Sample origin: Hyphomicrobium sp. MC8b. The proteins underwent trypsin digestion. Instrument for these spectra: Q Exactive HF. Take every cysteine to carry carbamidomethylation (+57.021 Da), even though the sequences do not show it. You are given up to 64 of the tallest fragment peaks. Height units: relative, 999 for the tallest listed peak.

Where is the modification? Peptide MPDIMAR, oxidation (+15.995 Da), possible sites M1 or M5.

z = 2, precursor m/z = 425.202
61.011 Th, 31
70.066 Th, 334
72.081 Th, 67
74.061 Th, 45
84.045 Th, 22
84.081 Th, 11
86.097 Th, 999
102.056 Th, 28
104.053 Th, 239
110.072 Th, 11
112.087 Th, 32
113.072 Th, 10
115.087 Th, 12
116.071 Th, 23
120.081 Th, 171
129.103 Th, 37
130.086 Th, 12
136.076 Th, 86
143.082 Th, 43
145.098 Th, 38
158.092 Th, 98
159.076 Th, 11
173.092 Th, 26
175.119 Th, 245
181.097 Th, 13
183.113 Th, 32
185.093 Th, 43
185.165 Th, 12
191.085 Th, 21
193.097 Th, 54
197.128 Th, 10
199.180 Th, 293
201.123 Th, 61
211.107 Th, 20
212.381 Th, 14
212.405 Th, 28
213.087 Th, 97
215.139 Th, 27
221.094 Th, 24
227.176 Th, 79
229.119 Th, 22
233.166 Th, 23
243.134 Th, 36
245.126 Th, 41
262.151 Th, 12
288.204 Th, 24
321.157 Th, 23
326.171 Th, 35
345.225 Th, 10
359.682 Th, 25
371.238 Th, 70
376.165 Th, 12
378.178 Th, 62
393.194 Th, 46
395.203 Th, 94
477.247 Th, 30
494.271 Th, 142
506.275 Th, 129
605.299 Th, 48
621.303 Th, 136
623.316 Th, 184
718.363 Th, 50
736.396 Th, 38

Result: site M5, MPDIM(ox)AR. What is seen for y4 at 506.275, y5 at 621.303 and y6 at 718.363 fits M5 and does not fit M1.

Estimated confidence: high
Interpreted peaks: imm P 70.066; imm L/I 86.097; imm M 104.053; imm R-NH3 112.087; y1-NH3 158.092; y1 175.119; internal PD-CO 185.093; internal DI-CO 201.123; internal PD 213.087; internal DI 229.119; y4-NH3 2+ 245.126; internal PDI 326.171; y6 2+ 359.682; y3-NH3 376.165; y3 393.194; y4 506.275; y5 621.303; y6 718.363